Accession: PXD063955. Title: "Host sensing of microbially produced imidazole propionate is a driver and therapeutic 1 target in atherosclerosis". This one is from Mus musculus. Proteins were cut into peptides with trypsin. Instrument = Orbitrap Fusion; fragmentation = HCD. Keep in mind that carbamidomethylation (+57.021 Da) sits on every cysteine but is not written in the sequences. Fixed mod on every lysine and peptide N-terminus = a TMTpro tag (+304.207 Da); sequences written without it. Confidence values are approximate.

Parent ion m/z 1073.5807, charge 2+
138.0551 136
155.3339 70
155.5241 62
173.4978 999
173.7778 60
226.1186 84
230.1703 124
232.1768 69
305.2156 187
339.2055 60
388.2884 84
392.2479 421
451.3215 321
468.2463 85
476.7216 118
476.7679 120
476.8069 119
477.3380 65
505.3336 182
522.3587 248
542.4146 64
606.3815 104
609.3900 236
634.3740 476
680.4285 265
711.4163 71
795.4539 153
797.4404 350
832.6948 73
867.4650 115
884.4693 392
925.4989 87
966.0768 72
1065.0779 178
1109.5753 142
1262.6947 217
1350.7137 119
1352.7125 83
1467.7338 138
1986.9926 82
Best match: SIEYSPQLEDASAK
Confidence in the match: 0.99
Chemical formula: C82[13C]14H154N18[15N]4O32 | Explained intensity: 59% | Bonds covered: 11 of 13 | From protein: Basement membrane-specific heparan sulfate proteoglycan core protein (Hspg2, Q05793) | Neutral mass: 2145.147 Da
Interpreted peaks: 634.3740 (b3) | 392.2479 (b1) | 884.4693 (b5) | 797.4404 (b4) | 451.3215 (y1) | 680.4285 (y4) | 522.3587 (y2) | 609.3900 (y3) | 1262.6947 (y9) | 305.2156 (cleaved tag) | 505.3336 (b2) | 1065.0779 (precursor-NH3(2+)) | 795.4539 (y5) | 1109.5753 (b7) | 606.3815 (a3) | 468.2463 (internal-PQLE) | 226.1186 (internal-PQ) | 477.3380 (a2) | 339.2055 (internal-PQL)